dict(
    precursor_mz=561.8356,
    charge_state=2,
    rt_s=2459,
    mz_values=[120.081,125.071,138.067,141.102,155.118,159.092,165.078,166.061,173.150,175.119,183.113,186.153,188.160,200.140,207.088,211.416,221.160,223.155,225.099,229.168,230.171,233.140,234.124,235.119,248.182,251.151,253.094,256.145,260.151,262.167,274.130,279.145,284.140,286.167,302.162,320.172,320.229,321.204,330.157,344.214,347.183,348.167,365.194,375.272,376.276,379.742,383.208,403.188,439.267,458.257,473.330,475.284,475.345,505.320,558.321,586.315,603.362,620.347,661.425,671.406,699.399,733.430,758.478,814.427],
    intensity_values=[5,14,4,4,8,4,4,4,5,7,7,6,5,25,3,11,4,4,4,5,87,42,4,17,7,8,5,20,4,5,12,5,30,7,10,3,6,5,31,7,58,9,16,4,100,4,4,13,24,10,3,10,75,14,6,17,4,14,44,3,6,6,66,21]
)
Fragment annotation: 376.28 = y1 | 475.35 = y2 | 661.43 = y3 | 758.48 = y4 | 379.74 = y4(2+) | 365.19 = b3 | 347.18 = b3-H2O | 348.17 = b3-NH3 | 200.14 = a2 | 223.16 = internal IH-CO | 235.12 = internal HP | 251.15 = internal IH | 256.15 = internal PW-CO | 284.14 = internal PW | 383.21 = internal PWV | 159.09 = imm W | 230.17 = tag ion
Best candidate: NIHPWVK(+229.16)
Confidence in the match: 0.90
Mods: a TMT 6/10/11-plex tag on K7; Formula: C51[13C]4H84N13[15N]O11; Share of listed intensity explained: 58%; Cleavages seen: 4 of 6; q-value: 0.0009; Precursor neutral mass: 1121.657 Da; Stretches of unproven order: N1-H3

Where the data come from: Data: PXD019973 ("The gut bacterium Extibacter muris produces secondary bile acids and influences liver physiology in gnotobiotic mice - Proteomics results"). Sample species: Mus musculus. Recorded for this sample: material: liver. Enzymatic digestion was performed using trypsin. The instrument used was Q Exactive HF.